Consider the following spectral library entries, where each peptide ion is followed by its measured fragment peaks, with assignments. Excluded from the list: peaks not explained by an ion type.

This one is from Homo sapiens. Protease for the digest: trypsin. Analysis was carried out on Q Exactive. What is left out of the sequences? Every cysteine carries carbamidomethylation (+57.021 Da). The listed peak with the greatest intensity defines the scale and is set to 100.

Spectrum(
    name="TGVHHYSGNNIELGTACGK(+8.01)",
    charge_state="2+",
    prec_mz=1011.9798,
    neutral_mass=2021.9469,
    peakList=[(212.148, 41, "y2"), (367.209, 34, "a4"), (372.176, 100, "y3"), (395.204, 48, "b4"), (443.216, 33, "y4"), (532.263, 65, "b5"), (534.236, 52, "b10++"), (544.257, 36, "y5"), (601.290, 61, "y6"), (714.371, 37, "y7"), (843.417, 32, "y8"), (1328.654, 35, "y13"), (1422.656, 37, "b13")]
)
Reliability: 99%

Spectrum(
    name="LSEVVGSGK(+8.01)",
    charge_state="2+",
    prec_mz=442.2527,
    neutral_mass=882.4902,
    peakList=[(72.081, 8, "imm. V"), (84.044, 3, "imm. E-H2O"), (86.096, 100, "imm. L/I"), (102.055, 8, "imm. E"), (137.117, 5, "y1-H2O"), (155.127, 3, "y1"), (171.150, 1, "int(VV-CO)"), (173.129, 16, "a2"), (183.113, 7, "b2-H2O"), (189.087, 3, "int(SE-CO)"), (194.138, 2, "y2-H2O"), (199.072, 3, "int(SE-H2O)"), (199.145, 1, "int(VV)"), (201.124, 12, "b2"), (212.148, 6, "y2"), (217.082, 6, "int(SE)"), (229.118, 3, "int(EV)"), (281.171, 1, "y3-H2O"), (299.181, 7, "y3"), (312.155, 5, "b3-H2O"), (316.150, 4, "int(SEV)"), (330.165, 2, "b3"), (338.191, 2, "y4-H2O"), (356.202, 18, "y4"), (437.260, 1, "y5-H2O"), (455.272, 12, "y5"), (554.339, 6, "y6"), (665.368, 1, "y7-H2O"), (683.385, 4, "y7"), (770.413, 4, "y8")]
)
Reliability: 99%

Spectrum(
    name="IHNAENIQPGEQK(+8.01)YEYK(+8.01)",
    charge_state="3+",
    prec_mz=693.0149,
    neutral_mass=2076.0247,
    peakList=[(155.081, 15, "int(PG)"), (155.127, 26, "y1"), (186.087, 11, "int(NA)"), (187.070, 9, "int(GE)"), (223.156, 18, "a2"), (228.134, 8, "int(NI)"), (244.091, 11, "int(EN)"), (251.150, 82, "b2"), (252.109, 12, "int(HN)"), (284.123, 14, "int(PGE)"), (315.131, 25, "int(NAE)"), (318.191, 44, "y2"), (331.649, 11, "b6-NH3++"), (340.164, 12, "b6++"), (365.194, 23, "b3"), (412.184, 26, "int(QPGE)"), (436.228, 13, "b4"), (548.291, 20, "int(PGEQK(+8.01))"), (579.298, 14, "y9++"), (610.297, 24, "y4"), (634.314, 16, "y10-H2O++"), (662.291, 23, "b6-NH3"), (679.316, 71, "b6"), (792.401, 15, "b7"), (1157.582, 100, "y9"), (1268.618, 17, "y10-NH3")]
)
Reliability: 99%

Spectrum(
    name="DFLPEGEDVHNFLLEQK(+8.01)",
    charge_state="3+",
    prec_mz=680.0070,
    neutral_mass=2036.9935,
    peakList=[(155.127, 7, "y1"), (199.108, 12, "int(PE-CO)"), (227.103, 10, "int(PE)"), (235.108, 100, "a2"), (252.109, 3, "int(HN)"), (263.103, 43, "b2"), (265.175, 8, "y2-H2O"), (266.159, 18, "y2-NH3"), (283.185, 9, "y2"), (284.124, 5, "int(PEG)"), (375.203, 4, "int(NFL)"), (394.217, 9, "y3-H2O"), (412.228, 5, "y3"), (413.166, 4, "int(PEGE)"), (518.787, 4, "y8++"), (525.310, 7, "y4"), (528.194, 8, "int(PEGED)"), (554.947, 3, "y14+++"), (638.396, 3, "y5"), (718.866, 3, "y12++"), (783.389, 3, "y13++"), (785.462, 4, "y6"), (831.918, 5, "y14++"), (832.415, 6, "y14++ iso1"), (899.513, 9, "y7"), (1036.571, 7, "y8")]
)
Reliability: 99%

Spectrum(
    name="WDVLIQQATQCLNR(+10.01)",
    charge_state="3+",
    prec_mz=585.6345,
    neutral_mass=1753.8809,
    peakList=[(159.092, 58, "imm. W"), (185.128, 77, "y1"), (299.172, 29, "y2"), (302.114, 83, "b2"), (401.183, 75, "b3"), (514.265, 38, "b4"), (572.285, 76, "y4"), (700.341, 71, "y5"), (801.398, 100, "y6"), (872.420, 57, "y7")]
)
Reliability: 99%